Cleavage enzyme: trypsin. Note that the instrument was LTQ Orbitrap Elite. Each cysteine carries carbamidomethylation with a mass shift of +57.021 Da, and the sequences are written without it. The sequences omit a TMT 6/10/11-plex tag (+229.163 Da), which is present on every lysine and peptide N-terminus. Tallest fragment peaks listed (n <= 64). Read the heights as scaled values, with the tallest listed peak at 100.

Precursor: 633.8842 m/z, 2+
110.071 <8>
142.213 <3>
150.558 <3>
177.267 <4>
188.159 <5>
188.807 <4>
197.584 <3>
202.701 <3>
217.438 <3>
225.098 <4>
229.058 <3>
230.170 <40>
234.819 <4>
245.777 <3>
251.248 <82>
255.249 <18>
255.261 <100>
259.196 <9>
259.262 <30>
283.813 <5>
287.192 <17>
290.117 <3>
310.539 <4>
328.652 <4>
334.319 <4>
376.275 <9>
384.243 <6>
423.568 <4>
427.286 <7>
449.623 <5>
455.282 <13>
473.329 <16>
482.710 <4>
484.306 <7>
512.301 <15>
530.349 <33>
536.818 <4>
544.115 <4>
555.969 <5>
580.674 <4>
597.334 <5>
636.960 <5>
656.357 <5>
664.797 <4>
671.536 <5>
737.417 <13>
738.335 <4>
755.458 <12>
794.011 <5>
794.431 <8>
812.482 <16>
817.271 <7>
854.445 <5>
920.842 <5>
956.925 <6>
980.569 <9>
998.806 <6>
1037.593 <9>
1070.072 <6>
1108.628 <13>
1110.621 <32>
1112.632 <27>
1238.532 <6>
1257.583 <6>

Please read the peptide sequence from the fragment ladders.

Precursor m/z 633.8842 at 2+ works out to 1265.754 Da neutral mass.

From the C-terminus, the y series, with water plus one proton (19.018) as its origin:
y1 376.275: +357.257 = K(+229.16)
y2 473.329: +97.054 = P
y3 530.349: +57.020 = G
y5 755.458: +225.109 = a gap consistent with P + Q
y6 812.482: +57.024 = G
y8 980.569: +168.087 = a gap consistent with A + P
Difference between MH+ and the last y ion: 286.19 = G with the terminal +229.16

With a proton (1.007) as the starting point, the b ladder from the N-terminus reads:
b1 287.192: +286.185 = G with the terminal +229.16
b2 384.243: +97.051 = P
b3 455.282: +71.039 = A
b4 512.301: +57.019 = G
b6 737.417: +225.116 = a gap consistent with P + Q
b7 794.431: +57.014 = G
Gap from the last b ion to MH+ - H2O: 454.32 = a gap consistent with K(+229.16) + P

Combined: GPAG(225.116 Da)GPK. These steps give only the mass of each gap.

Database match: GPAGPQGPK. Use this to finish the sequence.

PQ accounts for the 225.116 gap (calc. 225.111).
The peptide's calculated mass is 1265.750 Da.

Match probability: 99%
Peak labels: 230.170: tag ion, 530.349: y3, 287.192: b1, 812.482: y6, 473.329: y2, 512.301: b4, 455.282: b3, 737.417: b6, 755.458: y5, 980.569: y8, 259.196: a1, 376.275: y1, 794.431: b7, 427.286: a3, 484.306: a4, 384.243: b2